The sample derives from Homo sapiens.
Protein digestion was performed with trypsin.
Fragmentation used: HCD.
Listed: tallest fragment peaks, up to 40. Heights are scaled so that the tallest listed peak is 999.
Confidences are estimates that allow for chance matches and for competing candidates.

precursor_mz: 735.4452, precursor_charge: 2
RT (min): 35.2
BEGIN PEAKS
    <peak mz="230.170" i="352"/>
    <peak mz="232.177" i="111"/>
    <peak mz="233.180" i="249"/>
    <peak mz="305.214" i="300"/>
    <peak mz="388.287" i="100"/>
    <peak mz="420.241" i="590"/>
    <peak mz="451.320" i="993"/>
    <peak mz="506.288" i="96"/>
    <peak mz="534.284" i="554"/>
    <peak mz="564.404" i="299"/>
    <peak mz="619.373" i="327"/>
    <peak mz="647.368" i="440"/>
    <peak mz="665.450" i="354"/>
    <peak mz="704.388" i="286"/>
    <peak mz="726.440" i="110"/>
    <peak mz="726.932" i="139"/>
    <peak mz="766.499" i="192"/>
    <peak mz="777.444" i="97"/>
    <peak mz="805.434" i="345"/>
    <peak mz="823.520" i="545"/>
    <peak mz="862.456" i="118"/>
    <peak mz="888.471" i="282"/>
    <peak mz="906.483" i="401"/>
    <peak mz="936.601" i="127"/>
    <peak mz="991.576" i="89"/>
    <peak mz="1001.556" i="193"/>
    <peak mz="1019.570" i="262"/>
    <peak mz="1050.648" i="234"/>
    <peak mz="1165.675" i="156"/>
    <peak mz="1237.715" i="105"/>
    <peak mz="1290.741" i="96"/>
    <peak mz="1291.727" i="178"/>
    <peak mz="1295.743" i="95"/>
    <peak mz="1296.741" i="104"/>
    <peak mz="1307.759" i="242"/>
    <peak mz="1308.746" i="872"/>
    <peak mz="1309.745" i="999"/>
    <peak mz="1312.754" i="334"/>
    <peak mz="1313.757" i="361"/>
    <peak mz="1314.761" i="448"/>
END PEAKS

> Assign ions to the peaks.
  305.214 intact tag
  420.241 b1+
  451.320 y1+
  506.288 a2+
  534.284 b2+
  564.404 y2+
  619.373 a3+
  647.368 b3+
  665.450 y3+
  704.388 b4+
  726.440 precursor-H2O++
  726.932 precursor-NH3++
  766.499 y4+
  777.444 a5+
  805.434 b5+
  823.520 y5+
  888.471 b6-H2O+
  906.483 b6+
  936.601 y6+
  991.576 a7+
  1001.556 b7-H2O+
  1019.570 b7+
  1050.648 y7+

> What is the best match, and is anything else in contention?
(+304.21)-DNLGTTIK(+304.21), probability 0.99

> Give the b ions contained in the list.
b1, b2, b3, b4, b5, b6 and b7.

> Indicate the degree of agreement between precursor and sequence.
Theory gives m/z 735.4446; the error is then +0.8 ppm.

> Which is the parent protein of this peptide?
Integrator complex subunit 1 (INTS1, Q8N201), residues 436 to 443.

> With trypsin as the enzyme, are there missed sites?
No missed sites.